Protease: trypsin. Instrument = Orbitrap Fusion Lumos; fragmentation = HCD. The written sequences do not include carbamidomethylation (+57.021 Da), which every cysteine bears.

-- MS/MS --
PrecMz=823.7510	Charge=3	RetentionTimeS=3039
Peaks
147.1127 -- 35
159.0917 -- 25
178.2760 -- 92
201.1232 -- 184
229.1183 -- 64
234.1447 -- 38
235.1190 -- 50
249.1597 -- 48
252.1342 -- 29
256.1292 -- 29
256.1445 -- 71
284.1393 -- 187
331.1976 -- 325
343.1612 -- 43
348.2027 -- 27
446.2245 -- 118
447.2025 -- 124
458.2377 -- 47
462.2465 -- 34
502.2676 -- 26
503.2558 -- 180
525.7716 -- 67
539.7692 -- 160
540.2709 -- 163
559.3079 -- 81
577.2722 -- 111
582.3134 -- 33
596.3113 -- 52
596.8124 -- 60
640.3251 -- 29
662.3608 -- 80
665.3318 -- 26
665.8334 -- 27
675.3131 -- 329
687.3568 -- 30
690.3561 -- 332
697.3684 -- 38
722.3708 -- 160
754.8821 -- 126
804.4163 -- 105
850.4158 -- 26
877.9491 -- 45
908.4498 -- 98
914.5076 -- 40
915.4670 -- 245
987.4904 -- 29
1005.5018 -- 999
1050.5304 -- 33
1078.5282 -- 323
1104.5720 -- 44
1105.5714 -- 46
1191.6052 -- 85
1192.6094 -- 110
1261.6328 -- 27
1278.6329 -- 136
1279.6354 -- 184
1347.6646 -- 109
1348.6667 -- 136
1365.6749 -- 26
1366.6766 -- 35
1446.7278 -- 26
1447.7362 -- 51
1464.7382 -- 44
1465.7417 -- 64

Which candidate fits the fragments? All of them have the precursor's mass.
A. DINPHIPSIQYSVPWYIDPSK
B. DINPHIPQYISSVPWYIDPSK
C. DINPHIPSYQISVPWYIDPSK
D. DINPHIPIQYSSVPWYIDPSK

(B)
Series b and y, matched ions: 19 for A, 22 for B, 19 for C and 19 for D.

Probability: 0.99
Peak identities:
y(8) 1005.5018
b(6) 690.3561
internal-PWYID 675.3131
y(3) 331.1976
b(9) 1078.5282
b(8) 915.4670
internal-PW 284.1393
a(2) 201.1232
y(8)^2 503.2558
b(9)^2+i 540.2709
b(9)^2 539.7692
y(6) 722.3708
b(12)-H2O+i 1348.6667
internal-PWY 447.2025
y(4) 446.2245
b(5) 577.2722
b(10)+i 1192.6094
b(12)-H2O 1347.6646
y(7) 908.4498
b(10) 1191.6052
y(5) 559.3079
a(6) 662.3608
internal-PW-CO 256.1445
b(13)+i 1465.7417
b(2) 229.1183
b(10)^2+i 596.8124
b(10)^2 596.3113
internal-PH 235.1190
b(8)^2 458.2377
y(9)+i 1105.5714
y(9) 1104.5720
b(13) 1464.7382
b(3) 343.1612
y(2) 234.1447
b(12)+i 1366.6766
y(1) 147.1127
internal-INPH 462.2465
a(9) 1050.5304
y(12)-H2O^2 687.3568
y(8)-H2O 987.4904
internal-PHI 348.2027
b(13)-H2O 1446.7278
internal-IPQY 502.2676
b(12) 1365.6749
immonium W 159.0917